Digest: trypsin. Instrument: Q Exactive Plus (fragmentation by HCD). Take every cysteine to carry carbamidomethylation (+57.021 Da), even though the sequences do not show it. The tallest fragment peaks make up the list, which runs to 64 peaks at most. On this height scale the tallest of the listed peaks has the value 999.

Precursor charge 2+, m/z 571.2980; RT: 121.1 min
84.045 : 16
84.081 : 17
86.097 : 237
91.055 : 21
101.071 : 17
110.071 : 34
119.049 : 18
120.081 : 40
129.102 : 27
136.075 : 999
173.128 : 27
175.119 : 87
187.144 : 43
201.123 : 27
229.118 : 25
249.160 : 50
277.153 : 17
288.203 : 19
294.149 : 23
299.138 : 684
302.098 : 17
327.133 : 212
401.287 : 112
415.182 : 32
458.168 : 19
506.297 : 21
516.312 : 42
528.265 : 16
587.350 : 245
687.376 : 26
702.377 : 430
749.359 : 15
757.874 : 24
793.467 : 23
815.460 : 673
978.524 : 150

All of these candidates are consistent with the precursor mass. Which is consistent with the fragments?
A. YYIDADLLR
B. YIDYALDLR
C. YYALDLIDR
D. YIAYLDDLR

A, which is YYIDADLLR.

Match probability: 99%
Labelled peaks: immonium L/I at 86.10 | immonium Y at 136.08 | y1+ at 175.12 | ID-CO internal at 201.12 | ID internal at 229.12 | YI-CO internal at 249.16 | YI internal at 277.15 | y2+ at 288.20 | a2+ at 299.14 | DAD internal at 302.10 | b2+ at 327.13 | y3+ at 401.29 | IDAD internal at 415.18 | y4+ at 516.31 | y5+ at 587.35 | y6+ at 702.38 | y7+ at 815.46 | y8+ at 978.52